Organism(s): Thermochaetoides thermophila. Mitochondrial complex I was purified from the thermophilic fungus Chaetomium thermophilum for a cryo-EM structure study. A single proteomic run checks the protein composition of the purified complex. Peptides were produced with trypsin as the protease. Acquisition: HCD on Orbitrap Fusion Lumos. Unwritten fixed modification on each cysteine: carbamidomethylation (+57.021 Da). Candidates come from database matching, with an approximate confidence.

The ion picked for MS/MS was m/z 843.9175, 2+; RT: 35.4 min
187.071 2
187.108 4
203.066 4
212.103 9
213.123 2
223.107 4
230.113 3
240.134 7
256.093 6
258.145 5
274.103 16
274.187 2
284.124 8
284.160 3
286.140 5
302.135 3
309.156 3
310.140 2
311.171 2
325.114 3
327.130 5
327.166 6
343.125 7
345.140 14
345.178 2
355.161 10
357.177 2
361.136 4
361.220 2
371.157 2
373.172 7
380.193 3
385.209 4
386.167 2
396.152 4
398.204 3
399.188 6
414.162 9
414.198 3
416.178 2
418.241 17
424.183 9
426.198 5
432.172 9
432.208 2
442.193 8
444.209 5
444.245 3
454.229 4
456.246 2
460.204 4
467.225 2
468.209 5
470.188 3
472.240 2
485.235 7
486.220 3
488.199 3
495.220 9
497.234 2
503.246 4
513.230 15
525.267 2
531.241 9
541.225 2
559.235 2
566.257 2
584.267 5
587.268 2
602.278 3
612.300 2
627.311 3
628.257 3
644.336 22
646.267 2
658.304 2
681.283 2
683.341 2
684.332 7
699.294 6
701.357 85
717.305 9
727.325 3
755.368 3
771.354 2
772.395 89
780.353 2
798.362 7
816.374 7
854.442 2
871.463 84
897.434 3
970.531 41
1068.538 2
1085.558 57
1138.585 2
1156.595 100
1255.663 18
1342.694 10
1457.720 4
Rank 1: ASADSVADVVAGPEGSVR
Confidence in the match: 0.99
Modifications: none | Chemical formula: C69H115N21O28 | Calculated mass: 1685.8220 Da | Error: -0.9 ppm | Species: Chaetomium thermophilum | Measured neutral mass: 1685.820 Da
Assignments: 1156.60 y12 | 772.40 y8 | 701.36 y7 | 871.46 y9 | 1085.56 y11 | 970.53 y10 | 644.34 y6 | 1255.66 y13 | 418.24 y4 | 274.10 internal-SAD | 513.23 b6-H2O | 345.14 b4 | 355.16 internal-AGPE | 1342.69 y14 | 212.10 b3-H2O | 531.24 b6 | 414.16 b5-H2O | 717.31 b8 | 432.17 b5 | 284.12 internal-GPE | 240.13 internal-SVA-H2O | 816.37 b9 | 684.33 y7-NH3 | 373.17 internal-ADSV | 798.36 b9-H2O | 699.29 b8-H2O | 256.09 internal-SAD-H2O | 327.13 b4-H2O | 286.14 internal-VAD | 584.27 b7-H2O | 258.15 internal-SVA | 1457.72 y15 | 503.25 a6 | 385.21 internal-VADV | 361.14 internal-SADS | 187.11 internal-SV | 203.07 internal-DS | 302.14 internal-DSV | 755.37 y8-NH3 | 627.31 y6-NH3 | 602.28 b7 | 230.11 b3 | 897.43 b10-H2O | 187.07 internal-AD | 274.19 y2 | 1138.59 y12-H2O | 361.22 y3 | 854.44 y9-NH3 | 1068.54 y11-NH3 | 371.16 internal-PEGS | 683.34 y7-H2O